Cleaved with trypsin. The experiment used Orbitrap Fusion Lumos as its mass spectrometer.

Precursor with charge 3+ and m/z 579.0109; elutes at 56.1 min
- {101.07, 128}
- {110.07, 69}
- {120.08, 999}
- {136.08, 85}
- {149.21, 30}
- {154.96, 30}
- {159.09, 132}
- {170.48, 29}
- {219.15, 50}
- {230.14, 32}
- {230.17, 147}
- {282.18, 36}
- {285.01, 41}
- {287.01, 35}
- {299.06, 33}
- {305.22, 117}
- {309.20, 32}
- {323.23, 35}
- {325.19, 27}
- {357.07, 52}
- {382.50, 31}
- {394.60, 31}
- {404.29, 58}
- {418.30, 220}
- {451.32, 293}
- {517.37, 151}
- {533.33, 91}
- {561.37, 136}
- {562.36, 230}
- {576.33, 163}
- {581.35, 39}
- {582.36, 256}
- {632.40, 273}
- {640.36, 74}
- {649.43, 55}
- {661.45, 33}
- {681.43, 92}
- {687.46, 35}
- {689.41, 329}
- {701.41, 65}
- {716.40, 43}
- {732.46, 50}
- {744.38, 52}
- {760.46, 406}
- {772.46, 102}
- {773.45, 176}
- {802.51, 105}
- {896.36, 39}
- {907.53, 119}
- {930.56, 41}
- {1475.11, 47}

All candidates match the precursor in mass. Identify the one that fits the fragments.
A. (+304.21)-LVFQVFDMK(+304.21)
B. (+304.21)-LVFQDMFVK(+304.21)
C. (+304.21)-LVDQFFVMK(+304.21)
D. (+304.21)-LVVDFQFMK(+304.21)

(+304.21)-LVDQFFVMK(+304.21), candidate C.

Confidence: confident
Ion assignments:
- y1, 451.32
- y2, 582.36
- y3, 681.43
- b1, 418.30
- b2, 517.37
- b3, 632.40
- b4, 760.46
- b5, 907.53
- a4, 732.46
- imm. Q, 101.07
- imm. F, 120.08
- tag ion, 305.22